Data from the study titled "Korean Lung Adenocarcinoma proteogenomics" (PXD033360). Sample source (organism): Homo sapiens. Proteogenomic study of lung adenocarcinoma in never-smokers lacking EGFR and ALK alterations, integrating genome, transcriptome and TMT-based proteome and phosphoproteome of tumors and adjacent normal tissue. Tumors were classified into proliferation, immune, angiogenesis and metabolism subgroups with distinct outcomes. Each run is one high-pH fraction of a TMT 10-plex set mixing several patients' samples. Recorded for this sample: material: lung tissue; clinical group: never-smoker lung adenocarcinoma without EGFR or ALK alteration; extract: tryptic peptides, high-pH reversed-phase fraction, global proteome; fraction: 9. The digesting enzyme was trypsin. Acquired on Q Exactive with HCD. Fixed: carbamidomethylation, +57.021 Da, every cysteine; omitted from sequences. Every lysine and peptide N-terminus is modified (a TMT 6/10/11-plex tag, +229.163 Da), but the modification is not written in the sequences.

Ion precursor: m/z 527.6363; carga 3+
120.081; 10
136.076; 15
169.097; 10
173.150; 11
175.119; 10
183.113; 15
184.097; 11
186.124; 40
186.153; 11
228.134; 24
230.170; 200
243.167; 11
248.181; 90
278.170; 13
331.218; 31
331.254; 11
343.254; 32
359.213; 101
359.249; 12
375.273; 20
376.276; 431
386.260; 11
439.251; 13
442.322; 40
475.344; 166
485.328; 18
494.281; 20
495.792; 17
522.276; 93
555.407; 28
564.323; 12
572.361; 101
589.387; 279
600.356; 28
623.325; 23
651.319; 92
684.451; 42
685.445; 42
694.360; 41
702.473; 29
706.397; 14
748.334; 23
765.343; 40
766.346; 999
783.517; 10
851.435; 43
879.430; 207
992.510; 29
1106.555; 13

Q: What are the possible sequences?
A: EYQ(deam)DLLNVK - 99%

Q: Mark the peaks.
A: 136.076 -> immonium Y; 228.134 -> LN internal; 230.170 -> cleaved tag; 331.218 -> a1+; 359.213 -> b1+; 359.249 -> y1-NH3+; 376.276 -> y1+; 475.344 -> y2+; 494.281 -> a2+; 522.276 -> b2+; 572.361 -> y3-NH3+; 589.387 -> y3+; 623.325 -> a3+; 651.319 -> b3+; 685.445 -> y4-NH3+; 702.473 -> y4+; 748.334 -> b4-H2O+; 766.346 -> b4+; 851.435 -> a5+; 879.430 -> b5+; 992.510 -> b6+; 1106.555 -> b7+

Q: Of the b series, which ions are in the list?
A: b1, b2, b3, b4, b5, b6 and b7.